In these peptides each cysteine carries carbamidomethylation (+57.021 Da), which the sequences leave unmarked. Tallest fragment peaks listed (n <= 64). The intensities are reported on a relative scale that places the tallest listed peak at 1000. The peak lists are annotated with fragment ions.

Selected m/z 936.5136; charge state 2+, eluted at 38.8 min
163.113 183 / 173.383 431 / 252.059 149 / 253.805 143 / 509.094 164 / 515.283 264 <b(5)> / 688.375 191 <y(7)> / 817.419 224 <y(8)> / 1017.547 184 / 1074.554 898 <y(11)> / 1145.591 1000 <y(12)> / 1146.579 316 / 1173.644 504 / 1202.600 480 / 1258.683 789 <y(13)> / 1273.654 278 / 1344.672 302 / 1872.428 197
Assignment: VLSTNVLAGSIEAGVATNR
Assignment confidence: high, 90%
Runners-up: none in contention
Monoisotopic mass: 1871.0112 Da
Precursor error: +0.8 ppm
Share of listed intensity explained: 50%
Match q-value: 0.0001
Source protein: Uncharacterized protein (FEAC_22360, A0A0D8FUV7)
Protein positions: 135-153
Neutral mass: 1871.013 Da

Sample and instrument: The sample derives from Ferrimicrobium acidiphilum DSM 19497. Sample details: strain: DSM 19497; material: cells. Digestion of the proteins employed trypsin. Note that the data were acquired on Orbitrap Fusion with HCD fragmentation.